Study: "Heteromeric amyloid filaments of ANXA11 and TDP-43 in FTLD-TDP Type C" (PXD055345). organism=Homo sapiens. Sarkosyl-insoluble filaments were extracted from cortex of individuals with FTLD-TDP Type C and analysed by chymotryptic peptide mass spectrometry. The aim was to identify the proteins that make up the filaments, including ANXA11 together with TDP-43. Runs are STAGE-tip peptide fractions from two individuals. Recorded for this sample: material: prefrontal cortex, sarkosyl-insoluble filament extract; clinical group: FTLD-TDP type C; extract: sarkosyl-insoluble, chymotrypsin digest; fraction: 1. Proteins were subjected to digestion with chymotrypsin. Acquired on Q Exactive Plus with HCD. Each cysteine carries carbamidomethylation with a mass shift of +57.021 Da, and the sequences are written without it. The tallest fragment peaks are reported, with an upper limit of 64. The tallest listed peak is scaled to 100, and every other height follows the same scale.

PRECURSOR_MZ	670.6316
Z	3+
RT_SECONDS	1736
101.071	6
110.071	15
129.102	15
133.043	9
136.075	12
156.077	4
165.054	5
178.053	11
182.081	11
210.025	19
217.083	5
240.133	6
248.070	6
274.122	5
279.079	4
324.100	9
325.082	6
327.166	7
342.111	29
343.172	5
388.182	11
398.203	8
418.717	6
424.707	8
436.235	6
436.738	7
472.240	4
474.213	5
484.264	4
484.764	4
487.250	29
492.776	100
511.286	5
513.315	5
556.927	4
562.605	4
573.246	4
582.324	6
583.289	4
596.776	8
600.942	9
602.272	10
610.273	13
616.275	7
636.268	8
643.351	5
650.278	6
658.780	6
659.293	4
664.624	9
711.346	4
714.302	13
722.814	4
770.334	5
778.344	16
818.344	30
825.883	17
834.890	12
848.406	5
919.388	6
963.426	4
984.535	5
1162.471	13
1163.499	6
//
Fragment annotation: y1 at 182.081 | y2 at 342.111 | y4 at 583.289 | y5 at 711.346 | y6 at 848.406 | y6 2+ at 424.707 | y7 at 963.426 | y9 2+ at 596.776 | b3 at 343.172 | b4 at 474.213 | b5 at 602.272 | b7 at 818.344 | b8 at 919.388 | b10 at 1162.471 | b11 2+ at 650.278 | b12 2+ at 714.302 | b13 2+ at 778.344 | b14 2+ at 834.890 | y2-H2O at 324.100 | b14-H2O 2+ at 825.883 | prec-H2O 3+ at 664.624 | Imm-Q at 101.071 | Imm-H at 110.071 | Imm-C(cam) at 133.043 | Imm-Y at 136.075
Assignment: ARDMQTDTQDHQKLCY
Estimated probability: 0.99
Could also be: none in contention
Modifications: only the fixed ones | Molecular formula: C81H128N26O30S2 | Calculated monoisotopic mass: 2008.8731 Da | Precursor error: -0.1 ppm | Matched intensity: 42% | Source protein: NCK-interacting protein with SH3 domain (NCKIPSD, Q9NZQ3) | Residues: 488-503 | Protein's organism: Homo sapiens | Measured neutral mass: 2008.873 Da